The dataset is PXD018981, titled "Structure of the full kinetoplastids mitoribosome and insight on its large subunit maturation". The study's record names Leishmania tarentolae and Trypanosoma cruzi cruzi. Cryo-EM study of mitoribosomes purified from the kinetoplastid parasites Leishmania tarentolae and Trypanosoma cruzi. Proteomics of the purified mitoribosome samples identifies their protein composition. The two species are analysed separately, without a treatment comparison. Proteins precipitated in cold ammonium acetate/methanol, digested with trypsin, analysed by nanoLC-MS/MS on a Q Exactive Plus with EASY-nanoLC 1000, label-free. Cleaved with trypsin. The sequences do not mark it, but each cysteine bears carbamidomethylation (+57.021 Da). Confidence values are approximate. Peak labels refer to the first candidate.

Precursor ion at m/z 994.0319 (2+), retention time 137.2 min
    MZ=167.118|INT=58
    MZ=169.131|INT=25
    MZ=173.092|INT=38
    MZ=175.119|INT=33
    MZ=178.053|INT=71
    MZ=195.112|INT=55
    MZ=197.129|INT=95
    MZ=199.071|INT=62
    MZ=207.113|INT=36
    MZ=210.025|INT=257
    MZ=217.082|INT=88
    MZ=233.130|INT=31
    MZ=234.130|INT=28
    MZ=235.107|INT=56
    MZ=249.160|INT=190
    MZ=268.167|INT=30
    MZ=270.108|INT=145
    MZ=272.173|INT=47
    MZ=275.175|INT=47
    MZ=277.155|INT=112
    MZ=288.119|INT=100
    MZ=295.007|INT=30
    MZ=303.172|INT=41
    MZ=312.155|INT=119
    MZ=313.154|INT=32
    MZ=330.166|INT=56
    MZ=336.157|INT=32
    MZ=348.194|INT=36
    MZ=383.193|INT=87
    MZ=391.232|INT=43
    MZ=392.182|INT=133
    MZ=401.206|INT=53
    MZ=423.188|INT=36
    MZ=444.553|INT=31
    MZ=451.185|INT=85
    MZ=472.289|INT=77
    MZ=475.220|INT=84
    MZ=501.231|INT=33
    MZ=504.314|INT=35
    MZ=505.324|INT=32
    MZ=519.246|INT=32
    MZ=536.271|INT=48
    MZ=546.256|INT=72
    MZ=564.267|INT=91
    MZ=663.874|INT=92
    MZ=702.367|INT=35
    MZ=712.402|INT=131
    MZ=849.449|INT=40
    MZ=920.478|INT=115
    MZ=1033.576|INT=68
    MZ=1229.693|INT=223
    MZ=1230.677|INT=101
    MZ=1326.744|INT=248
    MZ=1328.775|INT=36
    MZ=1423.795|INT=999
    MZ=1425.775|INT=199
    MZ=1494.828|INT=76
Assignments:
175.119 → y1
272.173 → y2
472.289 → y4
849.449 → y7
920.478 → y8
1033.576 → y9
1229.693 → y11
1326.744 → y12
663.874 → y12++
1423.795 → y13
712.402 → y13++
1494.828 → y14
277.155 → b2
392.182 → b3
564.267 → b5
475.220 → b4-H2O
546.256 → b5-H2O
249.160 → a2
536.271 → a5
167.118 → int. PP-CO
173.092 → int. TA
195.112 → int. PP
197.129 → int. PV
199.071 → int. DT-H2O
217.082 → int. DT
270.108 → int. DTA-H2O
288.119 → int. DTA
312.155 → int. LDT-H2O
330.166 → int. LDT
391.232 → int. PPPV
401.206 → int. LDTA
Peptide matches:
#1 YLDTAPPPVIAFTESLPR (prob. 0.99)
Modified residues: none
Molecular formula: C93H143N21O27
Theoretical neutral mass: 1986.0462 Da
Precursor mass error: +1.5 ppm
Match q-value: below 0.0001
Protein: Uncharacterized protein (LtaPh_0304900, A0A640KCT2)
Protein positions: 460-477
Protein's organism: Leishmania tarentolae
Observed mass: 1986.049 Da
Order not shown by the fragments: Y1-L2, P8-V9, F12-E14, S15-L16